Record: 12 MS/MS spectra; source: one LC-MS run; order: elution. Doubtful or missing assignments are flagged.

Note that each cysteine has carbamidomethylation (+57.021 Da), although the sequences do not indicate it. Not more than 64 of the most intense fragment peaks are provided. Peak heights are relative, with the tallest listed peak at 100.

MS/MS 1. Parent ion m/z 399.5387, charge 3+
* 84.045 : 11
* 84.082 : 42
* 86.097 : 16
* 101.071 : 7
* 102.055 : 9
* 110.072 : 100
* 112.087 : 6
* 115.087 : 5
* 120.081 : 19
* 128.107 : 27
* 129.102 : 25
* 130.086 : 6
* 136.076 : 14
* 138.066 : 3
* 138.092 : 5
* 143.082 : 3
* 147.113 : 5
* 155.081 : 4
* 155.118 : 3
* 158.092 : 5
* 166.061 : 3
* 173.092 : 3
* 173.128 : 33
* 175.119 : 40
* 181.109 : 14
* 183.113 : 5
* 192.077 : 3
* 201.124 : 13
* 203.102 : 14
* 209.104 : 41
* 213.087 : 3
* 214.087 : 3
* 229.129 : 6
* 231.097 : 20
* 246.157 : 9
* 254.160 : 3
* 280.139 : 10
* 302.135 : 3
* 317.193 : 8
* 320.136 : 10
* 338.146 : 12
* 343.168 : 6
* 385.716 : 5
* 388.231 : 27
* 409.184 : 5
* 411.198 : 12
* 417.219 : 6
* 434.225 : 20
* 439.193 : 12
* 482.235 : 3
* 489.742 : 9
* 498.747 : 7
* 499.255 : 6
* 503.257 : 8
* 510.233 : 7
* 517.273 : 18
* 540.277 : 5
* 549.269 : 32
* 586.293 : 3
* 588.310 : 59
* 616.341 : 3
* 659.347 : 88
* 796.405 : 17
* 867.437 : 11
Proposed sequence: VTEAHAAEAAAR
Match probability: 0.99
Could also be: none
PTMs: none
Matched intensity: 73%
Bond coverage: 11 of 11
Organism: Myxococcus xanthus
Ion assignments:
m/z 175.119: y1
m/z 246.157: y2
m/z 317.193: y3
m/z 388.231: y4
m/z 517.273: y5
m/z 588.310: y6
m/z 659.347: y7
m/z 796.405: y8
m/z 867.437: y9
m/z 434.225: y9^2
m/z 498.747: y10^2
m/z 549.269: y11^2
m/z 201.124: b2
m/z 158.092: y1-17
m/z 229.129: y2-17
m/z 489.742: y10-18^2
m/z 183.113: b2-18
m/z 173.128: a2
m/z 115.087: int AA-28
m/z 143.082: int AA
m/z 181.109: int AH-28
m/z 203.102: int TE-28
m/z 209.104: int AH
m/z 213.087: int TE-18
m/z 231.097: int TE
m/z 280.139: int AHA
m/z 302.135: int TEA
m/z 320.136: int EAH-18
m/z 338.146: int EAH
m/z 409.184: int EAHA
m/z 439.193: int TEAH
m/z 84.045: imm E-18
m/z 102.055: imm E
m/z 110.072: imm H
m/z 112.087: imm R-17

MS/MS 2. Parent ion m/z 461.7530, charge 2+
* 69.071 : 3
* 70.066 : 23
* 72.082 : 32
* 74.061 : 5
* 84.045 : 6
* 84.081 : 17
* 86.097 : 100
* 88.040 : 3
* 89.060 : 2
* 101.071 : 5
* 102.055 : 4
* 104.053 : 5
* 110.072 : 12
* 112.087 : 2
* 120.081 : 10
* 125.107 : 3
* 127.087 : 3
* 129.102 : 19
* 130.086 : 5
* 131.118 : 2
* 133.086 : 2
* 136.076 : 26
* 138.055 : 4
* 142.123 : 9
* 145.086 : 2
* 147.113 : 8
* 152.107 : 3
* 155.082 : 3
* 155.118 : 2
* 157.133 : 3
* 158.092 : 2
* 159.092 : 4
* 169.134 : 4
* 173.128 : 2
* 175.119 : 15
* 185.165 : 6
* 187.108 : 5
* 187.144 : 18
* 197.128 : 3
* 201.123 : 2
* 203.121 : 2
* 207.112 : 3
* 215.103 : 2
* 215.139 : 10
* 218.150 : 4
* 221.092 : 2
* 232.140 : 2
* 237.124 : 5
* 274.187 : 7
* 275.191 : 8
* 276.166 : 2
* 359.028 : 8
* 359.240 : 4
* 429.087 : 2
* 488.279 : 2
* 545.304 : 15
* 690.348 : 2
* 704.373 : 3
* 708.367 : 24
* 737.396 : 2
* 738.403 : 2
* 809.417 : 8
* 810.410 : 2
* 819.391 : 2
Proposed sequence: LTYGELAR
Match probability: 0.95
Could also be: none
PTMs: none
Matched intensity: 48%
Bond coverage: 6 of 7
Organism: Myxococcus xanthus
Ion assignments:
m/z 175.119: y1
m/z 359.240: y3
m/z 488.279: y4
m/z 545.304: y5
m/z 708.367: y6
m/z 809.417: y7
m/z 215.139: b2
m/z 158.092: y1-17
m/z 197.128: b2-18
m/z 187.144: a2
m/z 221.092: int YG
m/z 74.061: imm T
m/z 84.045: imm E-18
m/z 86.097: imm L/I
m/z 102.055: imm E
m/z 112.087: imm R-17
m/z 136.076: imm Y

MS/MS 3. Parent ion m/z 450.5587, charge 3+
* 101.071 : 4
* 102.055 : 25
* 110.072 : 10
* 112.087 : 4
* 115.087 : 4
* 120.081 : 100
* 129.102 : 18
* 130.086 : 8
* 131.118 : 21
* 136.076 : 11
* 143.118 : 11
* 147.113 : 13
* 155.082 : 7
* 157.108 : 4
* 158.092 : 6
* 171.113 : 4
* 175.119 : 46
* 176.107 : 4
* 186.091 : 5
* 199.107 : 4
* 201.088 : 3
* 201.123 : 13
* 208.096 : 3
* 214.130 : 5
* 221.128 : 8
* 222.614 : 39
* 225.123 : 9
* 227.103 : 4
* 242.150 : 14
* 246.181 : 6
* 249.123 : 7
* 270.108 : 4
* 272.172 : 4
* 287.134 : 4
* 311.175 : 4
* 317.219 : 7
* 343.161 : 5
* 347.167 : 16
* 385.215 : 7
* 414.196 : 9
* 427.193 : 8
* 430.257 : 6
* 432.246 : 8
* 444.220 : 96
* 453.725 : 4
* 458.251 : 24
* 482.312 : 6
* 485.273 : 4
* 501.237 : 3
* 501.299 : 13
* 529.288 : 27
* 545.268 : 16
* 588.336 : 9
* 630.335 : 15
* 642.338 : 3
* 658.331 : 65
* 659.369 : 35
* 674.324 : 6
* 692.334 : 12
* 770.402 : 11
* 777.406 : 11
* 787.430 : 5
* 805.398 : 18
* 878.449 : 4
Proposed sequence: RGPFAEFTPGDR
Match probability: 0.99
Could also be: none
PTMs: none
Matched intensity: 66%
Bond coverage: 8 of 11
Organism: Myxococcus xanthus
Ion assignments:
m/z 175.119: y1
m/z 347.167: y3
m/z 444.220: y4
m/z 222.614: y4^2
m/z 545.268: y5
m/z 692.334: y6
m/z 214.130: b2
m/z 458.251: b4
m/z 529.288: b5
m/z 658.331: b6
m/z 805.398: b7
m/z 453.725: b8^2
m/z 157.108: y1-18
m/z 158.092: y1-17
m/z 427.193: y4-17
m/z 674.324: y6-18
m/z 430.257: a4
m/z 630.335: a6
m/z 777.406: a7
m/z 155.082: int GP
m/z 171.113: int TP-28
m/z 199.107: int TP
m/z 201.088: int AE
m/z 221.128: int FT-28
m/z 249.123: int FT
m/z 270.108: int PGD
m/z 102.055: imm E
m/z 112.087: imm R-17
m/z 120.081: imm F

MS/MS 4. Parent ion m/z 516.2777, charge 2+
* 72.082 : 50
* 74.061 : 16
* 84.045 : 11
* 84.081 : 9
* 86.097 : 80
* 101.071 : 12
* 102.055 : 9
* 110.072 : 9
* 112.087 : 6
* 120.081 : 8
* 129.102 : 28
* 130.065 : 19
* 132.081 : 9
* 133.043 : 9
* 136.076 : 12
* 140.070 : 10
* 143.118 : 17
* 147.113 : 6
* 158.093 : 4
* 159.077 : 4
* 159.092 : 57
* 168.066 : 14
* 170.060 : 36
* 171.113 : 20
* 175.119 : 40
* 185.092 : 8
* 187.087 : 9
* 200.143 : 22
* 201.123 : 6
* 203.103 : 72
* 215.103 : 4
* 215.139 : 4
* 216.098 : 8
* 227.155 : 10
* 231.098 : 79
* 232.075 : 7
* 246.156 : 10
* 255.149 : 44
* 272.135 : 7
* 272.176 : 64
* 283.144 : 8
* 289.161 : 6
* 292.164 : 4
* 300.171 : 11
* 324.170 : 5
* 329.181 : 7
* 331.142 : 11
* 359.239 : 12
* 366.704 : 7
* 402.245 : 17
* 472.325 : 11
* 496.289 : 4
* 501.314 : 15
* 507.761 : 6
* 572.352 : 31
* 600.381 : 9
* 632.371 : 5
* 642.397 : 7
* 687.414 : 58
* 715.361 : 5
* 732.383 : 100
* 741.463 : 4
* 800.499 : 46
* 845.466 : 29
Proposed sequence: WLCAVINR
Match probability: 0.99
Could also be: none
PTMs: only the fixed ones
Matched intensity: 47%
Bond coverage: 7 of 7
Organism: Myxococcus xanthus
Ion assignments:
m/z 175.119: y1
m/z 289.161: y2
m/z 402.245: y3
m/z 501.314: y4
m/z 572.352: y5
m/z 732.383: y6
m/z 845.466: y7
m/z 300.171: b2
m/z 158.093: y1-17
m/z 272.135: y2-17
m/z 715.361: y6-17
m/z 272.176: a2
m/z 507.761: parent-17^2
m/z 143.118: int AV-28
m/z 171.113: int AV
m/z 232.075: int CA
m/z 331.142: int CAV
m/z 72.082: imm V
m/z 86.097: imm L/I
m/z 112.087: imm R-17
m/z 133.043: imm C(cam)
m/z 159.092: imm W
Further peaks fit a co-eluting peptide: TEISQILAR [z=2] - b2 231.098, y2 246.156, y3 359.239, y4 472.325, y5 600.381, y6 687.414, y7 800.499

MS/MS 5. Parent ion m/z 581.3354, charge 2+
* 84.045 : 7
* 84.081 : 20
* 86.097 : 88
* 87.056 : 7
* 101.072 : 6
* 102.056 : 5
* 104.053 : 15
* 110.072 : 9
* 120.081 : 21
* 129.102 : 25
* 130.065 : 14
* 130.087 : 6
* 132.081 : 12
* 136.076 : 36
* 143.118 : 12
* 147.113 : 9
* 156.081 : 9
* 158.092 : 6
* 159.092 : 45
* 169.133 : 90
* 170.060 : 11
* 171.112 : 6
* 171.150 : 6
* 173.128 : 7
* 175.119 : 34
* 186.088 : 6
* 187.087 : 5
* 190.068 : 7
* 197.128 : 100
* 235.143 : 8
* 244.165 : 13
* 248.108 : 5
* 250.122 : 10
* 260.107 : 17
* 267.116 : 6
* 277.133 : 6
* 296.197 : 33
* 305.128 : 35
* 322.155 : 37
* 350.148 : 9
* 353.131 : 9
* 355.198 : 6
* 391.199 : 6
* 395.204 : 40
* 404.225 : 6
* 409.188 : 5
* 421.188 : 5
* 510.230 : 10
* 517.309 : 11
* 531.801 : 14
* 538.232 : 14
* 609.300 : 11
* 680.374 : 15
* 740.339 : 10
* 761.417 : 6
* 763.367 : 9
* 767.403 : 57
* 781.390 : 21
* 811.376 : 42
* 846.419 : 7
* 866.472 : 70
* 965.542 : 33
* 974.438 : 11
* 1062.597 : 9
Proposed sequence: VPVVSYITQR
Match probability: 0.50
Could also be: VPVVSYLTQR (prob. 0.50)
Ion assignments for the leading candidate:
m/z 175.119: y1
m/z 404.225: y3
m/z 517.309: y4
m/z 680.374: y5
m/z 767.403: y6
m/z 866.472: y7
m/z 965.542: y8
m/z 1062.597: y9
m/z 531.801: y9^2
m/z 197.128: b2
m/z 296.197: b3
m/z 158.092: y1-17
m/z 169.133: a2
m/z 84.045: imm Q-17
m/z 86.097: imm L/I
m/z 101.072: imm Q
m/z 136.076: imm Y

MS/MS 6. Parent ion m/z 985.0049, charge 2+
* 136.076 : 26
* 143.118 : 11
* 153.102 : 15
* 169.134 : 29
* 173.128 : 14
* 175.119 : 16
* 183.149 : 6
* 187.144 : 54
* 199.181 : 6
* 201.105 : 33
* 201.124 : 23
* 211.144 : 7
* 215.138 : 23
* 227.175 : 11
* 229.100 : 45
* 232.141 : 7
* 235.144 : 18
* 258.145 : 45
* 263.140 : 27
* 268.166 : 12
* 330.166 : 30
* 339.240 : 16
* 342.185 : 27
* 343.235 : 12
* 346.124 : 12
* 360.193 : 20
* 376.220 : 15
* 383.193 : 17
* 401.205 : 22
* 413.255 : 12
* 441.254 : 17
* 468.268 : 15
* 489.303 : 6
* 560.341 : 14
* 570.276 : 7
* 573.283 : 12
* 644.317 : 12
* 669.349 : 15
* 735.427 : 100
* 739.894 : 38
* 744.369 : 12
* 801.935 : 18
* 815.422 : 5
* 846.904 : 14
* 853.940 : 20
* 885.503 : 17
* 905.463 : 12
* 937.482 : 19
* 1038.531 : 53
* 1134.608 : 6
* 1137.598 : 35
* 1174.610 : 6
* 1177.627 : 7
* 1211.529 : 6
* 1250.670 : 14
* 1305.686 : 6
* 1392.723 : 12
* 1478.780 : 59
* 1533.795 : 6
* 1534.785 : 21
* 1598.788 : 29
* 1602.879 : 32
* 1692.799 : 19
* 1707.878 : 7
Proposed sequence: VYPMPMLVTSDPAVHVGR
Match probability: 0.99
Could also be: none
PTMs: none
Matched intensity: 42%
Bond coverage: 10 of 17
Organism: Myxococcus xanthus
Ion assignments:
m/z 175.119: y1
m/z 232.141: y2
m/z 468.268: y4
m/z 735.427: y7
m/z 937.482: y9
m/z 1038.531: y10
m/z 1137.598: y11
m/z 1478.780: y14
m/z 739.894: y14^2
m/z 853.940: y16^2
m/z 263.140: b2
m/z 360.193: b3
m/z 342.185: b3-18
m/z 570.276: b5-18
m/z 235.144: a2
m/z 383.193: int DPAV
m/z 441.254: int PMLV
m/z 669.349: int PMPMLV
m/z 136.076: imm Y
Further peaks fit a co-eluting peptide: LGPVPLSQGNTQVQVYLR [z=2] - b3 268.166, y10 1177.627, y11 1305.686, y12 1392.723

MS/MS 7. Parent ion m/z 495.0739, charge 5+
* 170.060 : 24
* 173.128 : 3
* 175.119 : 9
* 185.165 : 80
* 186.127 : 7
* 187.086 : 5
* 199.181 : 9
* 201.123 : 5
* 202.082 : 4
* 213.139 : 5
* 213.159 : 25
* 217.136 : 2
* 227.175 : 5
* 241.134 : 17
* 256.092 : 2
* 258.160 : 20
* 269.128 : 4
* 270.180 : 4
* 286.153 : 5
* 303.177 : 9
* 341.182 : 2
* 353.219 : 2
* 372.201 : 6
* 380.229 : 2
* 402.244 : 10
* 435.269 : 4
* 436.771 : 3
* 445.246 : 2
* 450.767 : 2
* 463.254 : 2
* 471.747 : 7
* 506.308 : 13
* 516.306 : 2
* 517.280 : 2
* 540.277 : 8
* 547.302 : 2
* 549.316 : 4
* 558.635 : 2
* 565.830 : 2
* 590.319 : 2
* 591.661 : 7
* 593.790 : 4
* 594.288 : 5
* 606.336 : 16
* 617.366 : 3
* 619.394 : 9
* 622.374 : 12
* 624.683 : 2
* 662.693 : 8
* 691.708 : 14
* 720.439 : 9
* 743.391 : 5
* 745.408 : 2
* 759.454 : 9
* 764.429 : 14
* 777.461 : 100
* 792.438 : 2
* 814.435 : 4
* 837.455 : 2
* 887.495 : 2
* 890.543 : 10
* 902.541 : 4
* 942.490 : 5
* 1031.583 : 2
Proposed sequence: WVLSNVVERLPVHGAAHGFVAGR
Match probability: 0.99
Could also be: none
PTMs: none
Matched intensity: 28%
Bond coverage: 15 of 22
Ion assignments:
m/z 175.119: y1
m/z 303.177: y3
m/z 402.244: y4
m/z 549.316: y5
m/z 606.336: y6
m/z 743.391: y7
m/z 372.201: y7^2
m/z 814.435: y8
m/z 942.490: y10
m/z 471.747: y10^2
m/z 540.277: y11^2
m/z 837.455: y16^2
m/z 558.635: y16^3
m/z 591.661: y17^3
m/z 624.683: y18^3
m/z 662.693: y19^3
m/z 691.708: y20^3
m/z 286.153: b2
m/z 764.429: y15-17^2
m/z 590.319: b10-17^2
m/z 258.160: a2

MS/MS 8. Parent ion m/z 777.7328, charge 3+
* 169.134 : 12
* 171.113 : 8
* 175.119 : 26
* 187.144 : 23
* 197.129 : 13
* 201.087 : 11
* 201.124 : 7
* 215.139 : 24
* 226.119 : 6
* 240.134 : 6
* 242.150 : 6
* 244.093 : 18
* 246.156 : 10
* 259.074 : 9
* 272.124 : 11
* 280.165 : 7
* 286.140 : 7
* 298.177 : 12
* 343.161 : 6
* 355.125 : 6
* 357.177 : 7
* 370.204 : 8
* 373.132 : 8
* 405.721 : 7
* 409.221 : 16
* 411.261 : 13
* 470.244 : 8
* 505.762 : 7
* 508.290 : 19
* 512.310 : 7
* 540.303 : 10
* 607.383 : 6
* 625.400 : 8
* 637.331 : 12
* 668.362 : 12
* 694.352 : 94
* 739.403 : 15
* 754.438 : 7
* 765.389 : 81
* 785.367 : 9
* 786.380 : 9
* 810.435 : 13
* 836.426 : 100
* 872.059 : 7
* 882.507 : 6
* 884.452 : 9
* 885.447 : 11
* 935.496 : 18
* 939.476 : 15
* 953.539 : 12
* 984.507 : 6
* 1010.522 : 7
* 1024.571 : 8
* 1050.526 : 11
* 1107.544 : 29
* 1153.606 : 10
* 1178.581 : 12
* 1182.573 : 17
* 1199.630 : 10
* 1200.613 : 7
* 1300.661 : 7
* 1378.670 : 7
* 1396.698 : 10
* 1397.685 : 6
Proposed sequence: ITPVTLEQAAEAGDVAAGEVYAR
Match probability: 0.99
Could also be: none
PTMs: none
Matched intensity: 75%
Bond coverage: 19 of 22
Organism: Myxococcus xanthus
Ion assignments:
m/z 175.119: y1
m/z 246.156: y2
m/z 409.221: y3
m/z 508.290: y4
m/z 637.331: y5
m/z 694.352: y6
m/z 765.389: y7
m/z 836.426: y8
m/z 935.496: y9
m/z 1050.526: y10
m/z 1107.544: y11
m/z 1178.581: y12
m/z 1378.670: y14
m/z 215.139: b2
m/z 411.261: b4
m/z 512.310: b5
m/z 625.400: b6
m/z 754.438: b7
m/z 953.539: b9
m/z 1024.571: b10
m/z 1153.606: b11
m/z 1396.698: b14
m/z 197.129: b2-18
m/z 607.383: b6-18
m/z 187.144: a2
m/z 171.113: int VA
m/z 201.087: int AE
m/z 201.124: int VT
m/z 242.150: int VAA
m/z 244.093: int AGD
m/z 272.124: int AAE
m/z 280.165: int TPV-18
m/z 286.140: int DVA
m/z 298.177: int TPV
m/z 343.161: int AAEA
m/z 357.177: int DVAA
m/z 540.303: int PVTLE
m/z 668.362: int PVTLEQ

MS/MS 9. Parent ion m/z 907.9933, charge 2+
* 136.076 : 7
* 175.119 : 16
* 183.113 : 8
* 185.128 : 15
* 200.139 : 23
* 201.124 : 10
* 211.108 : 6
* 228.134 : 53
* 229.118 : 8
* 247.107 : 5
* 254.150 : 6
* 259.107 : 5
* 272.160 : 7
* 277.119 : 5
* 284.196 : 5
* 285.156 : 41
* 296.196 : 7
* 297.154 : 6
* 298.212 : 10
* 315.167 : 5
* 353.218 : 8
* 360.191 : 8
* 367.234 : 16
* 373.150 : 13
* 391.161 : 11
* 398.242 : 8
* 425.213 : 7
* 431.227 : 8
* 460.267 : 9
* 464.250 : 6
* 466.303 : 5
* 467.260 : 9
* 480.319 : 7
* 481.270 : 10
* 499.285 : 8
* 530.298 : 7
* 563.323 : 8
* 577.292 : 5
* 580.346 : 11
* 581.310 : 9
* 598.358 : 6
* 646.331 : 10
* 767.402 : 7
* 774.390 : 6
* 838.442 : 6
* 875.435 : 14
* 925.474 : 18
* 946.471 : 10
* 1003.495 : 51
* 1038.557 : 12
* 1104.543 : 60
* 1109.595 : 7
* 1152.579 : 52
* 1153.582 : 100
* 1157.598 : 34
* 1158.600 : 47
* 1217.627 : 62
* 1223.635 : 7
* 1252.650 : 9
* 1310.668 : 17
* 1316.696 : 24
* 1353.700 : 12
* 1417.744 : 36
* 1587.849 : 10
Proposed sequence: NLGLTVLTGATQGEWVR
Match probability: 0.99
Could also be: none
PTMs: none
Matched intensity: 49%
Bond coverage: 13 of 16
Organism: Myxococcus xanthus
Ion assignments:
m/z 175.119: y1
m/z 460.267: y3
m/z 646.331: y5
m/z 774.390: y6
m/z 875.435: y7
m/z 946.471: y8
m/z 1003.495: y9
m/z 1104.543: y10
m/z 1217.627: y11
m/z 1316.696: y12
m/z 1417.744: y13
m/z 1587.849: y15
m/z 228.134: b2
m/z 285.156: b3
m/z 398.242: b4
m/z 499.285: b5
m/z 598.358: b6
m/z 211.108: b2-17
m/z 580.346: b6-18
m/z 200.139: a2
m/z 183.113: int TV-18
m/z 201.124: int TV
m/z 254.150: int GLT-18
m/z 272.160: int GLT
m/z 284.196: int LGL
m/z 373.150: int GEW

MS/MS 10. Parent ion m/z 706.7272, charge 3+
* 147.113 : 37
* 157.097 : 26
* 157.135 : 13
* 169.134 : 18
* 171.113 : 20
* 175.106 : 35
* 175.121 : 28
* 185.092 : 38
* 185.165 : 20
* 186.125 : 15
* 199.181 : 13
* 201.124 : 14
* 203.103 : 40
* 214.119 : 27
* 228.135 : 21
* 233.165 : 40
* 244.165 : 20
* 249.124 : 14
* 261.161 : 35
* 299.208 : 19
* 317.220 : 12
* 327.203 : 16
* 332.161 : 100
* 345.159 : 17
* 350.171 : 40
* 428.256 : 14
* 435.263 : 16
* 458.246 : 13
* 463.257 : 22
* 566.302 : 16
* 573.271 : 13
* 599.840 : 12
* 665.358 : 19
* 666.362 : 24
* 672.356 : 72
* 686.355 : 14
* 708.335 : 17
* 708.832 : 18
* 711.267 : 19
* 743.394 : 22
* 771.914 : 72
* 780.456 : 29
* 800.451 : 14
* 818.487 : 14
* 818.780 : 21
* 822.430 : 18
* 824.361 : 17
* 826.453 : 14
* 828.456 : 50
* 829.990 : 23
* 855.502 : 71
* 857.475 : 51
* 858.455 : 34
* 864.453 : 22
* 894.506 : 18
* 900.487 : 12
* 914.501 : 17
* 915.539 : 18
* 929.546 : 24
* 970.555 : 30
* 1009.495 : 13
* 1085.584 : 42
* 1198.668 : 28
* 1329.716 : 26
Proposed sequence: TTFLLGGVMLDLGKPEEAVK
Match probability: 0.90
Could also be: none
PTMs: none
Matched intensity: 60%
Bond coverage: 13 of 19
Organism: Myxococcus xanthus
Ion assignments:
m/z 147.113: y1
m/z 317.220: y3
m/z 672.356: y6
m/z 800.451: y7
m/z 857.475: y8
m/z 970.555: y9
m/z 1085.584: y10
m/z 1198.668: y11
m/z 599.840: y11^2
m/z 1329.716: y12
m/z 665.358: y12^2
m/z 771.914: y15^2
m/z 828.456: y16^2
m/z 203.103: b2
m/z 350.171: b3
m/z 463.257: b4
m/z 299.208: y3-18
m/z 185.092: b2-18
m/z 332.161: b3-18
m/z 175.106: a2
m/z 435.263: a4
m/z 157.097: int GV
m/z 171.113: int LG
m/z 186.125: int GK
m/z 214.119: int GGV
m/z 228.135: int LGG
m/z 233.165: int FL-28
m/z 249.124: int TF
m/z 261.161: int FL
m/z 327.203: int LGGV
m/z 345.159: int GGVM

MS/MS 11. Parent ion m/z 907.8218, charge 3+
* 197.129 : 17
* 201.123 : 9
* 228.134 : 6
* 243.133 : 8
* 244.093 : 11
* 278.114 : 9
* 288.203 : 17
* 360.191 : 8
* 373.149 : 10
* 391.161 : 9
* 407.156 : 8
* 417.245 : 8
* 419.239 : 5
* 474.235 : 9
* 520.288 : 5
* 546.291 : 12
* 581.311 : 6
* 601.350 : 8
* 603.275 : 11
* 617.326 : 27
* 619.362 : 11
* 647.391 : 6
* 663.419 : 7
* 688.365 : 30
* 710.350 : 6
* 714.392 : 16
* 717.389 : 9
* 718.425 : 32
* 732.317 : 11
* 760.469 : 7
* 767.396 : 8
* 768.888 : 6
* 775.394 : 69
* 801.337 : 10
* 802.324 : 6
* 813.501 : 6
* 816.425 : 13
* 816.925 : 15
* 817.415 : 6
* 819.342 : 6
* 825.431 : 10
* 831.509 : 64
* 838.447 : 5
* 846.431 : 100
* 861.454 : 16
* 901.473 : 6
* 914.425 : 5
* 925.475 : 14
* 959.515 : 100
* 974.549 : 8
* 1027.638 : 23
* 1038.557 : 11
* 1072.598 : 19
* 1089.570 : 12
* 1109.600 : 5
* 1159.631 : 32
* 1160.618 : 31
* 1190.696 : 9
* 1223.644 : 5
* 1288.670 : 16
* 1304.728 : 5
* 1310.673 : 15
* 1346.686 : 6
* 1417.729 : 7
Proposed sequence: APHLTVVIPVYNEESIIASAAEELR
Match probability: 0.99
Could also be: none
PTMs: none
Matched intensity: 75%
Bond coverage: 19 of 24
Organism: Myxococcus xanthus
Ion assignments:
m/z 288.203: y2
m/z 417.245: y3
m/z 546.291: y4
m/z 617.326: y5
m/z 688.365: y6
m/z 775.394: y7
m/z 846.431: y8
m/z 959.515: y9
m/z 1072.598: y10
m/z 1159.631: y11
m/z 1288.670: y12
m/z 1417.729: y13
m/z 419.239: b4
m/z 520.288: b5
m/z 619.362: b6
m/z 718.425: b7
m/z 831.509: b8
m/z 1027.638: b10
m/z 1190.696: b11
m/z 1304.728: b12
m/z 717.389: b13^2
m/z 825.431: b15^2
m/z 601.350: b6-18
m/z 813.501: b8-18
m/z 816.425: b15-18^2
m/z 816.925: b15-17^2
m/z 197.129: int PV
m/z 201.123: int TV
m/z 244.093: int NE
m/z 278.114: int YN
m/z 360.191: int PVY
m/z 407.156: int YNE
m/z 474.235: int PVYN
m/z 603.275: int PVYNE
m/z 647.391: int PHLTVV
m/z 732.317: int PVYNEE
Further peaks fit a co-eluting peptide: LELNWADIFPTNLNR [z=2] - b2 243.133, y6 714.392, y7 861.454, y9 1089.570, y11 1346.686

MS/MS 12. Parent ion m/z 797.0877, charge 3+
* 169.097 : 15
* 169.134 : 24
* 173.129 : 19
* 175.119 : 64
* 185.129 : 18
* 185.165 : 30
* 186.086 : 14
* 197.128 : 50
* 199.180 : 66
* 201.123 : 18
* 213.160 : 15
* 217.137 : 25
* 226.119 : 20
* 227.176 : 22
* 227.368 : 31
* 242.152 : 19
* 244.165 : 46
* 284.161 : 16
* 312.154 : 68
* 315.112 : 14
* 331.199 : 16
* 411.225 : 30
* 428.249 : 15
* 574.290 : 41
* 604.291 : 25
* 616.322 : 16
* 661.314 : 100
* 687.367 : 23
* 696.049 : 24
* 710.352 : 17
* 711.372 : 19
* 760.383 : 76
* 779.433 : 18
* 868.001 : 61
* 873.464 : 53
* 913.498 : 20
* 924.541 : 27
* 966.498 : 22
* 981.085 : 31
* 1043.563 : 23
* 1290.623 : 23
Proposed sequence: IAGDVGAEVTFTEILLVGGSESPK
Match probability: 0.90
Could also be: none
PTMs: none
Matched intensity: 29%
Bond coverage: 9 of 23
Organism: Myxococcus xanthus
Ion assignments:
m/z 244.165: y2
m/z 331.199: y3
m/z 604.291: y6
m/z 661.314: y7
m/z 760.383: y8
m/z 873.464: y9
m/z 185.129: b2
m/z 242.152: b3
m/z 1290.623: b13

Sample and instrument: The analysed material came from Myxococcus xanthus DK 1622. The sample: strain: DK1622 derivative. Digestion of the proteins employed trypsin. Run on Q Exactive.